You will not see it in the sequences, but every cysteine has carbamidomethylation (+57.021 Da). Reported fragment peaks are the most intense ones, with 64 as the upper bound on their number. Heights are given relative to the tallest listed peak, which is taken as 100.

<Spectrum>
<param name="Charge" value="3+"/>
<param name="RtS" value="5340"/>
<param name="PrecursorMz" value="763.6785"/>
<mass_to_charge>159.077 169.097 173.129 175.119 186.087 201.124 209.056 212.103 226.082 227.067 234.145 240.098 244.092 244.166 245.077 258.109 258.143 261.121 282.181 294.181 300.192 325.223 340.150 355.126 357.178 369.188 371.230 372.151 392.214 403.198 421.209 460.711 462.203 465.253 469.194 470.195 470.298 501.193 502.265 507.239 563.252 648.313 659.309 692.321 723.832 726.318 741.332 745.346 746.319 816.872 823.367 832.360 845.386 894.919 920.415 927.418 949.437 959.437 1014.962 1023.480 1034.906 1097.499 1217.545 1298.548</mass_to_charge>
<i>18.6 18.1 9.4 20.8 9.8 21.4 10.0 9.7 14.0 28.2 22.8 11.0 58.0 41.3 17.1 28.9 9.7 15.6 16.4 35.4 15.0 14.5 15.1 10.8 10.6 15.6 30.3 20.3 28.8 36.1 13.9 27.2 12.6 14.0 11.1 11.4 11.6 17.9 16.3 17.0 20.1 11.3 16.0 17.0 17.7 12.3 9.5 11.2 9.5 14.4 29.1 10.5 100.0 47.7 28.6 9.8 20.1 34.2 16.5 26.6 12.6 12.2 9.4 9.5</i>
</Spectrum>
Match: DQQEVGWERPDWAGQDGTSK
Assignment confidence: secure, 99%
Other contenders: nothing close
Modifications: none; Chemical formula: C97H141N29O36; Bond coverage: 12 of 19; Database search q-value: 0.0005; Species: Caenorhabditis elegans; Order not fixed by the main ion series: D1-Q2, R9-D11, W12-A13, G14-Q15, G17-T18, S19-K20
Peak identities: 845.386 y15++ | 244.092 b2 | 894.919 y16++ | 959.437 y17++ | 258.109 int(QE) | 392.214 y4 | 227.067 b2-NH3 | 1023.480 y18++ | 234.145 y2 | 372.151 b3 | 949.437 y9 | 159.077 int(GT) | 501.193 b4 | 723.832 y13++ | 507.239 y5 | 692.321 y7 | 1014.962 y18-NH3++ | 659.309 y12++ | 369.188 int(RPD) | 816.872 y14++ | 226.082 b2-H2O | 745.346 y8-H2O | 240.098 int(QE-H2O) | 355.126 b3-NH3 | 357.178 int(QEV) | 186.087 int(GQ)

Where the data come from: Organisms in this study: Caenorhabditis elegans and Homo sapiens. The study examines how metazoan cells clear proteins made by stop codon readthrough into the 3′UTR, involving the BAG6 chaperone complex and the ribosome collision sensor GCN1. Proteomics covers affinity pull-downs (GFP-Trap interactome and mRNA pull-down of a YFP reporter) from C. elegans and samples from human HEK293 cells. The enzyme used for digestion was trypsin. Instrument: Q Exactive HF, HCD.